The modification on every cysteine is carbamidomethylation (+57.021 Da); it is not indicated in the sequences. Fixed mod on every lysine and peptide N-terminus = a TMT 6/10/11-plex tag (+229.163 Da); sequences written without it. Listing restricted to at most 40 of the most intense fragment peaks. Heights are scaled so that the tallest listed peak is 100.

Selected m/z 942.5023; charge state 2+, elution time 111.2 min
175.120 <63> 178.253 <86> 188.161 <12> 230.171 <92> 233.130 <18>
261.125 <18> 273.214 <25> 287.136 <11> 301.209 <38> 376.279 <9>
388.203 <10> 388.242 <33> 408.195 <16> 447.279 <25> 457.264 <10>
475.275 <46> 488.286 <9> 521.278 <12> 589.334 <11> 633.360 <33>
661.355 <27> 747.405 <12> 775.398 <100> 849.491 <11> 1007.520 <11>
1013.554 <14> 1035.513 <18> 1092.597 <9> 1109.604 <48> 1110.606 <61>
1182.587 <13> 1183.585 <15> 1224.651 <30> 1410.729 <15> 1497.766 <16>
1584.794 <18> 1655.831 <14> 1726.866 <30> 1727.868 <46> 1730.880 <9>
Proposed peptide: ASSWNPYFLTAIER (confidence 99%)
Modifications: only the fixed ones
Calculated mass: 1882.9780 Da
Precursor error: +6.4 ppm
Explained intensity: 71%
Bond coverage: 10 of 13
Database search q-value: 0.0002
Protein's organism: Desulfitobacterium hafniense
Peak annotations:
775.398,b(5)
230.171,cleaved tag
175.120,y(1)
1110.606,y(9) 13C
1109.604,y(9)
475.275,b(3)
301.209,b(1)
633.360,a(4)
388.242,b(2)
661.355,b(4)
447.279,a(3)
273.214,a(1)
261.125,PY internal
1035.513,b(7)
233.130,PY-CO internal
408.195,PYF internal
1183.585,b(8) 13C
1182.587,b(8)
747.405,a(5)
521.278,PYFL internal
1007.520,a(7)
589.334,y(5)
849.491,y(7)
287.136,y(2)-NH3
457.264,b(3)-H2O
488.286,y(4)

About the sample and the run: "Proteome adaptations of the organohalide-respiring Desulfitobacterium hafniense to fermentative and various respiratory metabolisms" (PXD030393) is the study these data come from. Material from Desulfitobacterium hafniense DCB-2 was analysed. Sample conditions: strain: DCB-2; material: cells; extract: OFF-Gel peptide fraction; fraction: 07. The proteins were cleaved with trypsin. Instrument used: Orbitrap Fusion Lumos. Fragmentation used: HCD.